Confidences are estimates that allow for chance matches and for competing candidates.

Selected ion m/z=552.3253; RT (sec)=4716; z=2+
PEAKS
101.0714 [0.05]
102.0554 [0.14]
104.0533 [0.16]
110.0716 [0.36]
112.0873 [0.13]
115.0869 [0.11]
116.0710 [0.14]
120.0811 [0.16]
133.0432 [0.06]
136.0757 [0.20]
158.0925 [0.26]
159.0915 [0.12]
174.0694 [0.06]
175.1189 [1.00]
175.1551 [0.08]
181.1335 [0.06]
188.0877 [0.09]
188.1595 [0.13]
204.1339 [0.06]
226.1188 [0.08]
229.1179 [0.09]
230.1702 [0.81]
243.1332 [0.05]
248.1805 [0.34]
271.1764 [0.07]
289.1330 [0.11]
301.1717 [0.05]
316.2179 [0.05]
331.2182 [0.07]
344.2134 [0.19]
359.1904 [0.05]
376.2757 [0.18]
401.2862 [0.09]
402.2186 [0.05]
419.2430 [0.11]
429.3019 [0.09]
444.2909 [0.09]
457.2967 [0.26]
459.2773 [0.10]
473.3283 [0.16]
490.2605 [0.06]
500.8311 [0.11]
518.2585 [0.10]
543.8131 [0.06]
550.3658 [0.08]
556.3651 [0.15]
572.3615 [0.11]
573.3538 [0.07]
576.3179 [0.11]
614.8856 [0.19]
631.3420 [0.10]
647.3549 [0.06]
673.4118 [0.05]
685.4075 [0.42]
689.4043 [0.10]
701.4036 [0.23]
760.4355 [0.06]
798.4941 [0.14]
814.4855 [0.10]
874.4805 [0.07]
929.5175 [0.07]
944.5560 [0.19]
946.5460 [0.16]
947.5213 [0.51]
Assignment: (tmt)-NIVELMR
Chance of being right: 99%
Alternatives: none
Elemental formula: C45[13C]4H87N12[15N]O13S
Theoretical neutral mass: 1102.6372 Da
Error: -1.0 ppm
Share of listed intensity explained: 44%
Backbone bonds with an ion: 6 of 6
Species: Bos taurus
Observed mass: 1102.636 Da
Fragment annotation:
102.0554 immonium E
104.0533 immonium M
112.0873 immonium R-NH3
158.0925 y1-NH3
175.1189 y1
230.1702 cleaved tag
289.1330 y2-NH3
316.2179 a1
344.2134 b1
402.2186 y3-NH3
419.2430 y3
429.3019 a2
457.2967 b2
543.8131 precursor-NH3 2+
556.3651 b3
647.3549 y5
685.4075 b4
760.4355 y6
798.4941 b5
Looks chimeric with: (tmt)-TGALELLR [z=2] - y3 401.2862, b3 459.2773, b4 572.3615, b5 701.4036, b6 814.4855

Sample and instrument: Species: Bos taurus. The sample: material: serum. The peptides result from digestion with trypsin. MS instrument: Q Exactive.